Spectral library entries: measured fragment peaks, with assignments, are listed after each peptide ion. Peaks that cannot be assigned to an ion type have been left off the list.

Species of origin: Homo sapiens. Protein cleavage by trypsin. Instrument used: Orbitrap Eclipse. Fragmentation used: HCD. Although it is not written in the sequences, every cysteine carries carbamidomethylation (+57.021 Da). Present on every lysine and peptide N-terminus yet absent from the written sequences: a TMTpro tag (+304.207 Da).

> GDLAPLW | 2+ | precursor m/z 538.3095
<peaks>
x 159.091 | int 11.9 | assignment imm. W
x 183.149 | int 40.6 | assignment int. PL-CO
x 205.097 | int 14.2 | assignment y1
x 211.144 | int 18.0 | assignment int. PL
x 305.214 | int 5.3 | assignment whole tag
x 318.181 | int 7.8 | assignment y2
x 362.236 | int 3.4 | assignment b1
x 415.233 | int 5.9 | assignment y3
x 477.262 | int 58.2 | assignment b2
x 562.351 | int 10.2 | assignment a3
x 590.346 | int 66.1 | assignment b3
x 633.388 | int 16.5 | assignment a4
x 643.372 | int 1.7 | assignment b4-H2O
x 661.383 | int 100.0 | assignment b4
x 758.435 | int 4.7 | assignment b5
x 843.524 | int 3.1 | assignment a6
x 871.520 | int 3.2 | assignment b6
</peaks>
ID confidence: very strong, 99%

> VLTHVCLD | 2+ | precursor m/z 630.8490
<peaks>
x 110.071 | int 36.8 | assignment imm. H
x 237.133 | int 3.9 | assignment int. HV
x 246.126 | int 22.2 | assignment int. CL-CO
x 260.105 | int 9.7 | assignment int. VC
x 274.121 | int 7.5 | assignment int. CL
x 338.181 | int 4.3 | assignment int. THV
x 369.234 | int 33.0 | assignment b4-H2O^2
x 376.286 | int 5.0 | assignment a1
x 378.239 | int 100.0 | assignment b4^2
x 389.147 | int 3.5 | assignment y3-H2O
x 404.281 | int 21.7 | assignment b1
x 407.159 | int 6.2 | assignment y3
x 427.773 | int 20.9 | assignment b5^2
x 507.788 | int 24.8 | assignment b6^2
x 517.365 | int 18.4 | assignment b2
x 590.417 | int 4.3 | assignment a3
x 600.401 | int 22.5 | assignment b3-H2O
x 618.412 | int 74.7 | assignment b3
x 727.476 | int 7.3 | assignment a4
x 755.471 | int 25.0 | assignment b4
x 854.539 | int 3.5 | assignment b5
</peaks>
ID confidence: strong, 95%

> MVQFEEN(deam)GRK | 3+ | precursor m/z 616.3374
<peaks>
x 120.081 | int 19.2 | assignment imm. F
x 305.214 | int 70.5 | assignment whole tag
x 332.725 | int 100.0 | assignment y3^2
x 390.238 | int 15.4 | assignment y4^2
x 408.260 | int 23.4 | assignment a1
x 436.255 | int 81.0 | assignment b1
x 451.320 | int 62.3 | assignment y1
x 454.759 | int 10.5 | assignment y5^2
x 535.323 | int 49.3 | assignment b2
x 647.416 | int 18.6 | assignment y3-NH3
x 663.382 | int 50.5 | assignment b3
x 664.442 | int 30.3 | assignment y3
x 706.379 | int 12.5 | assignment y9^2
x 762.443 | int 11.2 | assignment y4-NH3
x 810.450 | int 12.8 | assignment b4
x 939.492 | int 16.0 | assignment b5
x 1037.553 | int 10.6 | assignment y6
x 1183.559 | int 24.5 | assignment b7
x 1184.624 | int 13.6 | assignment y7
x 1312.680 | int 14.8 | assignment y8
x 1411.750 | int 13.1 | assignment y9
x 1412.750 | int 15.0 | assignment y9+i
</peaks>
ID confidence: very strong, 99%

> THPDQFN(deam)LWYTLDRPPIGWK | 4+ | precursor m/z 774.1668
<peaks>
x 110.071 | int 7.2 | assignment imm. H
x 120.081 | int 6.0 | assignment imm. F
x 159.091 | int 13.2 | assignment imm. W
x 185.092 | int 4.5 | assignment int. PD-CO
x 213.086 | int 9.9 | assignment int. PD
x 272.164 | int 5.4 | assignment b2^2
x 305.214 | int 7.5 | assignment whole tag
x 341.145 | int 16.9 | assignment int. PDQ
x 378.203 | int 45.2 | assignment b4^2
x 378.266 | int 3.8 | assignment a1
x 406.261 | int 26.4 | assignment b1
x 442.233 | int 30.3 | assignment b5^2
x 451.319 | int 9.5 | assignment y1
x 501.309 | int 7.1 | assignment y6^2
x 515.325 | int 20.5 | assignment a2
x 515.765 | int 7.5 | assignment b6^2
x 525.310 | int 9.7 | assignment b2-H2O
x 543.320 | int 53.7 | assignment b2
x 564.273 | int 3.5 | assignment b7-H2O^2
x 573.280 | int 100.0 | assignment b7^2
x 579.359 | int 11.7 | assignment y7^2
x 603.240 | int 15.9 | assignment int. PDQFN(deam)
x 629.822 | int 10.3 | assignment b8^2
x 636.872 | int 7.0 | assignment y8^2
x 693.414 | int 10.2 | assignment y9^2
x 743.937 | int 20.3 | assignment y10^2
x 755.398 | int 8.3 | assignment b4
x 825.469 | int 36.9 | assignment y11^2
x 918.508 | int 21.5 | assignment y12^2
x 975.051 | int 8.6 | assignment y13^2
x 1001.607 | int 12.6 | assignment y6
x 1032.564 | int 11.0 | assignment y14^2
x 1106.098 | int 4.3 | assignment y15^2
x 1145.548 | int 7.3 | assignment b7
</peaks>
ID confidence: very strong, 99%